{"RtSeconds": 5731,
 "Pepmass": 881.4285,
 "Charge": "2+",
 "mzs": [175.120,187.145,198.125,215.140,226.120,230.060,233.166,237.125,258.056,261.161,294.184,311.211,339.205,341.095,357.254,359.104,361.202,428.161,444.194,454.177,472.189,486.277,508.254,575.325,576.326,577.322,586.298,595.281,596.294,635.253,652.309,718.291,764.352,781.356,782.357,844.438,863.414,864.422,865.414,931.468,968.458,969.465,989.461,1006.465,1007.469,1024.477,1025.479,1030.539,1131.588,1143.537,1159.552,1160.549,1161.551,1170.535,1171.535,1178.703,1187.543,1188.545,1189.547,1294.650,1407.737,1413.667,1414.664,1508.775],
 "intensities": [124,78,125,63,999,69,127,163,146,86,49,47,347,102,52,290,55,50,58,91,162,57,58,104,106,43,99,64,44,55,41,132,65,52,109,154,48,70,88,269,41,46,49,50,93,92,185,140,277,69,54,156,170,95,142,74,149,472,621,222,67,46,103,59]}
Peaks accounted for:
237.125 → y2+
508.254 → b5+
575.325 → y5+
595.281 → b6+
652.309 → b7+
781.356 → b8+
864.422 → y8-H2O+
865.414 → y8-NH3+
1006.465 → b11-H2O+
1024.477 → b11+
1159.552 → a12+
1187.543 → b12+
Best match: EALGHSGEVSGYPQLFA 90%
Chemical formula: C79H116N20O26
Intensity explained: 12%
Bond coverage: 7 of 16
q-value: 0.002
Neutral mass: 1760.842 Da
Peptide ends: one end was not made by the enzyme
Order not fixed by the main ion series: E1-H5, V9-G11, P13-L15, F16-A17

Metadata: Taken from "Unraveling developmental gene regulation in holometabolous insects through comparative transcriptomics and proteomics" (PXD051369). Species: Bombyx mori. Sample details: material: whole animal; time: egg, freshly laid (white); stage: egg. The digest was prepared with trypsin. Acquisition details: instrument Orbitrap Exploris 480, fragmentation HCD.